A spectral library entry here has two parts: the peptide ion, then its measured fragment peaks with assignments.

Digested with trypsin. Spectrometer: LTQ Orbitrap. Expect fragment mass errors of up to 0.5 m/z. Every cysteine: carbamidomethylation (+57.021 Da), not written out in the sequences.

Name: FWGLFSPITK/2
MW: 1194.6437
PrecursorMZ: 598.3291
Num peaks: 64
187.1 2
248.2 3 y2
274.2 2
306.3 8 a2
334.3 26 b2
357.4 3
391.3 7 b3
435.6 3
457.1 2
458.3 11 y4
476.4 13 a4
482.8 2
502.0 3
503.6 4
504.3 15 b4
505.3 5 b4 isotope
524.8 9 y9++
541.7 3
545.5 19 y5
557.4 1
561.0 2
564.5 2
567.7 2
568.6 2
573.6 4
575.3 2
576.7 3
578.7 6
580.9 8
587.7 2
589.2 22 precursor-H2O++
590.0 7
591.8 8
592.6 16
593.5 2
595.2 4
603.3 2
623.5 5
650.1 2
651.4 16 b5
657.5 2
668.7 2
679.4 3
692.5 52 y6
693.5 2 y6 isotope
714.0 1
720.3 2
738.2 7
742.1 3
747.2 1
764.4 2
769.3 3
789.5 3
805.5 4 y7
819.6 2
824.4 2
851.4 2
862.6 100 y8
863.7 3 y8 isotope
888.4 3
948.5 4 b8
1031.7 2
1049.9 2
1154.8 2
Posterior probability: 99%

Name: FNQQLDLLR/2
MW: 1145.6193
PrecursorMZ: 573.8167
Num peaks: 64
175.1 3 y1
183.1 1
200.3 2
228.2 5
245.1 1
262.2 5 b2
288.4 6 y2
373.2 2 b3-NH3
390.4 3
401.4 8 y3
406.3 4
422.3 3
423.4 2
434.3 7
435.1 1
443.6 10 y7++
459.8 34
484.4 1
500.5 5
501.4 2
516.4 17 y4
517.4 2 y4 isotope
518.3 3 b4
521.4 3
522.3 1
532.7 2
536.2 2
555.7 4
556.4 7
557.1 4
561.9 4
564.2 100
565.2 78
566.0 3
567.8 3
593.7 3
597.3 2
607.4 3
614.4 4 b5-NH3
629.6 13 y5
631.2 7
706.3 3
707.4 4
708.6 2
723.5 3
746.4 5 b6
757.6 13 y6
759.0 3
760.5 2
842.4 3 b7-NH3
859.6 3 b7
867.6 1
868.5 3 y7-NH3
885.6 16 y7
886.7 2 y7 isotope
917.6 15
918.5 13
919.6 5
955.5 5 b8-NH3
960.8 6
972.6 8 b8
999.8 2
1000.7 4
1010.4 3
Posterior probability: 99%